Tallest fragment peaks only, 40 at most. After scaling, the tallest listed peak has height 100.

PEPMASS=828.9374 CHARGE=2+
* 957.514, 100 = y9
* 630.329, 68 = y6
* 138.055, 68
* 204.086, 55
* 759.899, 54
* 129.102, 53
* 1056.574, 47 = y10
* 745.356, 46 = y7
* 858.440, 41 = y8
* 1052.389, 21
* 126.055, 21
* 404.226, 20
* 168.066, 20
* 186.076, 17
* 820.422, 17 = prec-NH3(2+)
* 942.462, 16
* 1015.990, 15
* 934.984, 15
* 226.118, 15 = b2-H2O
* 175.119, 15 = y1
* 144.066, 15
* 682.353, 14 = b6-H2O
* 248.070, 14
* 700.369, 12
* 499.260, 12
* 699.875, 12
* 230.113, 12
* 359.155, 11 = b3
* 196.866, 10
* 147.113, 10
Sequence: DKDNKVVLDGNGQVR
Estimated probability: 0.98
Mods: none | Molecular formula: C68H117N23O25 | Calculated monoisotopic mass: 1655.8591 Da | Explained intensity: 44% | Cleavages seen: 7 of 14 | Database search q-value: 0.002

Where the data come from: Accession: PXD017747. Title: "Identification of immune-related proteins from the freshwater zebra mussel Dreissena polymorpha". Source species: Dreissena polymorpha. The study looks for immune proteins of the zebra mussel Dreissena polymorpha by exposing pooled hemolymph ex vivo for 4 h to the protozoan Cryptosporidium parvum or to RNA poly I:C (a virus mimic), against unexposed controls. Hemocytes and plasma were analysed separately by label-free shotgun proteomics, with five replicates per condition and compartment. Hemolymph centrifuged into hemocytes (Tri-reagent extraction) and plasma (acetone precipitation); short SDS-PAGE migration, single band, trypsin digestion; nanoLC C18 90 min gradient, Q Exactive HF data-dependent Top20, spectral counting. The proteins were cleaved with trypsin. The mass spectrometer was Q Exactive HF.